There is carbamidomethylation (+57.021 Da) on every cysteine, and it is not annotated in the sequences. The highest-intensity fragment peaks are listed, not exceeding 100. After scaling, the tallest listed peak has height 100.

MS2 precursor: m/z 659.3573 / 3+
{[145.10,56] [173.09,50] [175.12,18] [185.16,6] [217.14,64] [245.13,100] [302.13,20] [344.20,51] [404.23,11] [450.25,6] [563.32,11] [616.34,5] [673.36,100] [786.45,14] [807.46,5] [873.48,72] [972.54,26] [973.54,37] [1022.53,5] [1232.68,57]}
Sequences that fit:
* TAELNSKPIGTGPFIFQR, probability 0.90
Elemental formula: C90H142N24O26 | Observed mass: 1975.050 Da | Order not fixed by the main ion series: T1-A2, L4-K7, P8-I9, G10-G12, P13-F14, F16-Q17
Peak annotations: a2 at 145.10, b2 at 173.09, y1 at 175.12, b3 at 302.13, y6²⁺ at 404.23, y3 at 450.25, y4 at 563.32, y6 at 807.46, y9 at 1022.53, y11 at 1232.68
Apparently also in the isolation window: MLVVSIGGSPSLR [z=2] - b2 at 245.13, b3 at 344.20, y6 at 616.34, y7 at 673.36, y8 at 786.45, y9 at 873.48, y10 at 972.54

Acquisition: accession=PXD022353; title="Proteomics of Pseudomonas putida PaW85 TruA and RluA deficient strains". The origin of the sample is Pseudomonas putida KT2440. The digestion used trypsin. Instrument for these spectra: LTQ Orbitrap XL.